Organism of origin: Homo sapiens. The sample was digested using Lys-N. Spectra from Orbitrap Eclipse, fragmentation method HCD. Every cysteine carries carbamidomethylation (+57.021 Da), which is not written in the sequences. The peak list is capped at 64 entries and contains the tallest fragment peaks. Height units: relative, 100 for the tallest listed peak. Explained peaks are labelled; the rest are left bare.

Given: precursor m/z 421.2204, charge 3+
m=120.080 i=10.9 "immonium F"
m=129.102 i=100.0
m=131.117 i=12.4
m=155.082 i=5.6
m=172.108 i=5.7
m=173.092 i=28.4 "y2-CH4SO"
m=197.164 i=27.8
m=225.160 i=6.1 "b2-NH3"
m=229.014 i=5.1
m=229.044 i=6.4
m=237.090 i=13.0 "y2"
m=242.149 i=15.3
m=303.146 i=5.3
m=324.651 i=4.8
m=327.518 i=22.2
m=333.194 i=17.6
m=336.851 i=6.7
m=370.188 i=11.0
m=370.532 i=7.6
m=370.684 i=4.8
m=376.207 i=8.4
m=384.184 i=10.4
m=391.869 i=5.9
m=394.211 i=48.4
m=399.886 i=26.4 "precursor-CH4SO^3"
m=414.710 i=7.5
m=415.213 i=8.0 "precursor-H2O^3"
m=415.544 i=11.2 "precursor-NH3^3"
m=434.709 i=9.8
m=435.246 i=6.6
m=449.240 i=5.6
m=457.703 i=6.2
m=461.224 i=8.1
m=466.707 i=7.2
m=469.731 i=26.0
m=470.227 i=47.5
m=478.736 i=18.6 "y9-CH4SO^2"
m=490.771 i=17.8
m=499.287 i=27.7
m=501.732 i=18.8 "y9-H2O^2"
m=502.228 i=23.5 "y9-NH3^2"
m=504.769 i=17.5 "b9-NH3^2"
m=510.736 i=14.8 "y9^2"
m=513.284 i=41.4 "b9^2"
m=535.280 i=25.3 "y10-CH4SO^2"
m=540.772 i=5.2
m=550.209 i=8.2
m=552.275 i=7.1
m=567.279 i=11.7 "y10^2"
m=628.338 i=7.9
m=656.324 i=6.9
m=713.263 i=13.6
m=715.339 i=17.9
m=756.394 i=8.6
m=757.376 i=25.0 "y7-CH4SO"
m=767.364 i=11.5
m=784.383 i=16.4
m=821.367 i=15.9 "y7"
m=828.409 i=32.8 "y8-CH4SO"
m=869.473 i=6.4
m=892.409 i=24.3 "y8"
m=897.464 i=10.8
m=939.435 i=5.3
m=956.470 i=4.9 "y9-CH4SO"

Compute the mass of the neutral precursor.
1260.639 Da, the result of (m/z minus 1.00728) times 3.

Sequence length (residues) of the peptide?
Number of residues: 11.

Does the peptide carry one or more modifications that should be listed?
Yes, as follows: oxidation on M10.

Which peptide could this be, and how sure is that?
KIQASFRGHM[Oxidation]A
Certainty: secure